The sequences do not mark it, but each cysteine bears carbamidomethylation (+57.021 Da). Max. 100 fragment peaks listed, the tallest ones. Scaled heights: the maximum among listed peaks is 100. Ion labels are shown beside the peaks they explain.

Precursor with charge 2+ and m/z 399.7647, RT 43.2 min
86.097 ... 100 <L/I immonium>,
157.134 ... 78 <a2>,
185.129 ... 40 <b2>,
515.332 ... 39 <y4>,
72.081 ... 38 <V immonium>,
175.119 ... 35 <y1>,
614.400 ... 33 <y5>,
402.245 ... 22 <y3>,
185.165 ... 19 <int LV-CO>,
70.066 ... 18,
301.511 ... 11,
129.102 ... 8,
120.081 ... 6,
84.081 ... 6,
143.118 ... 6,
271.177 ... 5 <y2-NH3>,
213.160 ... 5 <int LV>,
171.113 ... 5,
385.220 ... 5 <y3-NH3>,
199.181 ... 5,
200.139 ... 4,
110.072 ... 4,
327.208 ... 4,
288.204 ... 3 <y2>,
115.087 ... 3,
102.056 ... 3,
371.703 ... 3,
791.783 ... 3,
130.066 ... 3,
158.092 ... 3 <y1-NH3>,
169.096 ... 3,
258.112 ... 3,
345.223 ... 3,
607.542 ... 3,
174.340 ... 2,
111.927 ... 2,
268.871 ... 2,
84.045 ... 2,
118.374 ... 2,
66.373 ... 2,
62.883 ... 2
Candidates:
#1 ALVINLR	confident, 99%
Monoisotopic mass: 797.5123 Da
Share of listed intensity explained: 78%
Bonds covered: 5 of 6
Precursor neutral mass: 797.515 Da
Order taken from the database: A1-L2

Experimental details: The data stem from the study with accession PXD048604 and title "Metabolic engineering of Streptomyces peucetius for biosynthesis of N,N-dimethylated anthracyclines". organism=Streptomyces peucetius subsp. caesius. The proteins had been digested by trypsin. Mass spectrometer Q Exactive HF, fragmentation HCD.